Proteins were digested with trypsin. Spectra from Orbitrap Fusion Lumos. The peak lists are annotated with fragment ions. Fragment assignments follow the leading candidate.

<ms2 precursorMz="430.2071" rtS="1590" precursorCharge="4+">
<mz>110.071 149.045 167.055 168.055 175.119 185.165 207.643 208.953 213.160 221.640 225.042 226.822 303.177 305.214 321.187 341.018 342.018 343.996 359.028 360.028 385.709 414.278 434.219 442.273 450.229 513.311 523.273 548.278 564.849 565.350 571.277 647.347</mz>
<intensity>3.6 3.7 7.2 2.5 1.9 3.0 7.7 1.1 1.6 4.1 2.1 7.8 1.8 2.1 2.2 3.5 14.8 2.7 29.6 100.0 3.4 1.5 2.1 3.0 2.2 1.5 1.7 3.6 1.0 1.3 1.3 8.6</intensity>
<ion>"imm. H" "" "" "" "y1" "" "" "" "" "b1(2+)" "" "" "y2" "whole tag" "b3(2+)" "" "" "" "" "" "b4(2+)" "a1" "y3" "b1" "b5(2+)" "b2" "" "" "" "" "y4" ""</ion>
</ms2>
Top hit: (tmtpro)-HAQEEM(ox)THMQR
ID confidence: 90%
Could also be: none
Modified residues: a TMTpro tag on the N-terminus and oxidation on M6 | Theoretical neutral mass: 1716.7997 Da | Precursor error: -0.2 ppm | Matched intensity: 13% | Bond coverage: 9 of 10 | Order not shown by the fragments: M6-T7